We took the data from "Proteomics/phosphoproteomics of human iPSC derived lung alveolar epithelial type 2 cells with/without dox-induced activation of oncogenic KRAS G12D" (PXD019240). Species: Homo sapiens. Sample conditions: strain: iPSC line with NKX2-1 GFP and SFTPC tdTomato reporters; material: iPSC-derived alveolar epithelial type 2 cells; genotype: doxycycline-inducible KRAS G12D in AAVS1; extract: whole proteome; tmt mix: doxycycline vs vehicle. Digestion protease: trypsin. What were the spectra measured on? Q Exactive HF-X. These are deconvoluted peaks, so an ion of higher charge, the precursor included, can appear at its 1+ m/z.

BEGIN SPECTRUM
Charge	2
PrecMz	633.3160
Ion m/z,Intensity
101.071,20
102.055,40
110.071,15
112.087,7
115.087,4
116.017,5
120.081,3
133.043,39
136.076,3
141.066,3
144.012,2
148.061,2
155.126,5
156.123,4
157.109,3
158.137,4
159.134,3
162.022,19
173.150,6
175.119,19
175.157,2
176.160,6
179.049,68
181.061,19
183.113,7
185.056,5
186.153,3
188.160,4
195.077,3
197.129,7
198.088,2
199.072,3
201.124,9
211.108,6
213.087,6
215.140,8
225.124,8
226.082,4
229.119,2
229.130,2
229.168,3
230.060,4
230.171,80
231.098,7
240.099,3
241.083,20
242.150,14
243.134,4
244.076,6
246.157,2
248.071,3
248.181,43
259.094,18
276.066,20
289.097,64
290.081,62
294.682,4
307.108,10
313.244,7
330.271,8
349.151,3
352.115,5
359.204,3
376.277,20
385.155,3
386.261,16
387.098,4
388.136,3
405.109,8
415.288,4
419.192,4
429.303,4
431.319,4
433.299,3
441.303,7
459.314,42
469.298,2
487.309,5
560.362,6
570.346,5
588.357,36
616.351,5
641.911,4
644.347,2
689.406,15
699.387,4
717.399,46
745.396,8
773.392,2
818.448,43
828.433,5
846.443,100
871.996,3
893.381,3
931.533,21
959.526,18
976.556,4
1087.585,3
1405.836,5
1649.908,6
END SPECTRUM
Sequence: TK[+229.1629]EEELQC[+57.0215] 99%
Mods: a TMT 6/10/11-plex tag on K2 and carbamidomethylation on C8
Calculated monoisotopic mass: 1264.6172 Da
Bond coverage: 6 of 7
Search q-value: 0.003
Precursor neutral mass: 1264.617 Da
Order not fixed by the main ion series: T1-K2
Explained peaks:
y1 +C[+57.0215]: 179.05
y2 +Q: 307.11
b2 +TK[+229.1629]: 459.31
b3 +E: 588.36
b4 +E: 717.40
b4^2: 359.20
b5 +E: 846.44
b6 +L: 959.53
b7 +Q: 1087.59
y2-H2O: 289.10
y2-NH3: 290.08
b2-H2O: 441.30
b3-H2O: 570.35
b4-H2O: 699.39
b5-H2O: 828.43
a2: 431.32
a3: 560.36
a4: 689.41
a5: 818.45
a6: 931.53
int(EEE): 388.14
int(K[+229.1629]EE): 616.35
int(K[+229.1629]EEE): 745.40
imm(Q): 101.07
imm(E): 102.06
imm(C(cam)): 133.04
whole tag: 230.17